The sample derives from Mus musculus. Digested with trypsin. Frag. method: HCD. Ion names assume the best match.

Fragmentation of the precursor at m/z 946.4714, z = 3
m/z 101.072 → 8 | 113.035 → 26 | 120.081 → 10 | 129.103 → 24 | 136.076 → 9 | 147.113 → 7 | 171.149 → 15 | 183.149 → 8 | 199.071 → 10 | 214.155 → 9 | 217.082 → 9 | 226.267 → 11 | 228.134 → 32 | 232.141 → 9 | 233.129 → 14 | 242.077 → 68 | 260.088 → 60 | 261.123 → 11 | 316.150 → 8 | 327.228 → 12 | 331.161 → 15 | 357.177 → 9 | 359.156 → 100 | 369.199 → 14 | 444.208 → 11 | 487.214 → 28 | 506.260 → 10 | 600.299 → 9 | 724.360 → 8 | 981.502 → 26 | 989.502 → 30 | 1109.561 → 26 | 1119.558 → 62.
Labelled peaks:
m/z 101.072: immonium Q
m/z 120.081: immonium F
m/z 136.076: immonium Y
m/z 199.071: internal-SE-H2O
m/z 217.082: internal-SE
m/z 228.134: internal-VQ
m/z 232.141: y2
m/z 233.129: internal-PY-CO
m/z 242.077: b2-H2O
m/z 260.088: b2
m/z 261.123: internal-PY
m/z 331.161: a3
m/z 357.177: internal-EVQ
m/z 359.156: b3
m/z 369.199: y3
m/z 487.214: b4
m/z 506.260: y4
m/z 600.299: b5
m/z 724.360: y6
m/z 981.502: y9
m/z 989.502: y18^2
m/z 1109.561: y10
m/z 1119.558: y20^2
Top candidate: (+43.01)-SEVQIPYPLSETNQVQSGIAFHHGR, tentative
Neutral mass: 2836.392 Da